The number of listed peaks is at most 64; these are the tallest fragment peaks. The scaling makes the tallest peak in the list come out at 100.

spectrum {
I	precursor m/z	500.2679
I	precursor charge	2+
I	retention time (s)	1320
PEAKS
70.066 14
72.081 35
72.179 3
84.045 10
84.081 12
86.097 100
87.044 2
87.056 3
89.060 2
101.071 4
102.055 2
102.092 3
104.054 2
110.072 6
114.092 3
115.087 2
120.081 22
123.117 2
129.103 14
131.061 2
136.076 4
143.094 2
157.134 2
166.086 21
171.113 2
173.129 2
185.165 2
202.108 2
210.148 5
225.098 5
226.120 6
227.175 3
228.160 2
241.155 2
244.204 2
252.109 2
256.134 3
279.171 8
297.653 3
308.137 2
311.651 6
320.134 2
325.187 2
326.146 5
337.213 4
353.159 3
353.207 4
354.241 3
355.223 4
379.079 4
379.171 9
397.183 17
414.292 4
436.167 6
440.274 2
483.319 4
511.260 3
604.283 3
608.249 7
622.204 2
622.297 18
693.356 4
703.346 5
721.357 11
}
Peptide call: SHTAPQVLF - 99%
Theoretical neutral mass: 998.5185 Da
Explained intensity: 68%
Taxon: Homo sapiens
Precursor neutral mass: 998.521 Da
Order taken from the database: S1-H2, P5-Q6
Peak assignments: 166.09 [y1]; 279.17 [y2]; 225.10 [b2]; 326.15 [b3]; 397.18 [b4]; 622.30 [b6]; 311.65 [b6++]; 721.36 [b7]; 308.14 [b3-H2O]; 379.17 [b4-H2O]; 604.28 [b6-H2O]; 703.35 [b7-H2O]; 226.12 [int PQ]; 325.19 [int PQV]; 70.07 [immonium P]; 72.08 [immonium V]; 84.05 [immonium Q-NH3]; 86.10 [immonium L/I]; 101.07 [immonium Q]; 110.07 [immonium H]; 120.08 [immonium F]

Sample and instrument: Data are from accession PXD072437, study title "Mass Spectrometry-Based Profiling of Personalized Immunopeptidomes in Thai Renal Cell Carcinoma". The sample derives from Homo sapiens. The sample: material: kidney tumour tissue; clinical group: renal cell carcinoma; extract: HLA class I immunopeptides (W6/32 immunoprecipitation); fraction: 4. Was there a digestion step? No, the peptides were measured without protease treatment. What were the spectra measured on? Q Exactive HF.